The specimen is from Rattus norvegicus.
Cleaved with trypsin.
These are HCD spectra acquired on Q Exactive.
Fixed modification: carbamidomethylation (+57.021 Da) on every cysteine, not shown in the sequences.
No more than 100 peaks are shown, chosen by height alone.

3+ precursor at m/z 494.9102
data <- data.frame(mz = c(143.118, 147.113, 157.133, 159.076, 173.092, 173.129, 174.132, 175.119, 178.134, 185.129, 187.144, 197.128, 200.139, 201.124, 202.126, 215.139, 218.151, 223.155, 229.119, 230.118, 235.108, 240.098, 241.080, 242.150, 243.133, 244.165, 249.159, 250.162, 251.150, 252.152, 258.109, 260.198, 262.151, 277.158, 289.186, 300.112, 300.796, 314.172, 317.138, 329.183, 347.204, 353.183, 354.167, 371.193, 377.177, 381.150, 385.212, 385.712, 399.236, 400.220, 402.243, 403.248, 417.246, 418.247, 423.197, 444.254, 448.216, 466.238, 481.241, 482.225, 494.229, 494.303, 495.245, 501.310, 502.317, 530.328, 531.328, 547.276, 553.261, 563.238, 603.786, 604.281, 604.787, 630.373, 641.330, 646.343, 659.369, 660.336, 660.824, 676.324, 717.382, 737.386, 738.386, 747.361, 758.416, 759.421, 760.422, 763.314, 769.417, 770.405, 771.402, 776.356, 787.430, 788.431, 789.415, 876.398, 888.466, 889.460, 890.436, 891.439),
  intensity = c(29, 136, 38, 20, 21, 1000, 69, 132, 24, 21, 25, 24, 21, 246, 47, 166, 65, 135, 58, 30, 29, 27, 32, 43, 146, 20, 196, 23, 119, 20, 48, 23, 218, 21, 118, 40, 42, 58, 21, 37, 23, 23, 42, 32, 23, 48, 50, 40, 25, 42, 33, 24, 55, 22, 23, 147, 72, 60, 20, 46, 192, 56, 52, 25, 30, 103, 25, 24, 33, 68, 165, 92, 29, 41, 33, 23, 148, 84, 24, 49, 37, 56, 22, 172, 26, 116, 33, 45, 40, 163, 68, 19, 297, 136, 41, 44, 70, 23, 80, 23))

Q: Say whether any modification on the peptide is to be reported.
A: No, nothing to report.

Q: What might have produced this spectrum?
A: YICRPGYEPATR, high

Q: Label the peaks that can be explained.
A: [(175.12, "y1 +R"), (347.20, "y3 +AT"), (444.25, "y4 +P"), (890.44, "y8"), (603.79, "y10²⁺ +CR"), (660.34, "y11²⁺ +I"), (277.16, "b2 +YI"), (747.36, "b6"), (776.36, "y7-NH3"), (249.16, "a2"), (250.16, "a2 M+1"), (891.44, "y8 M+1")]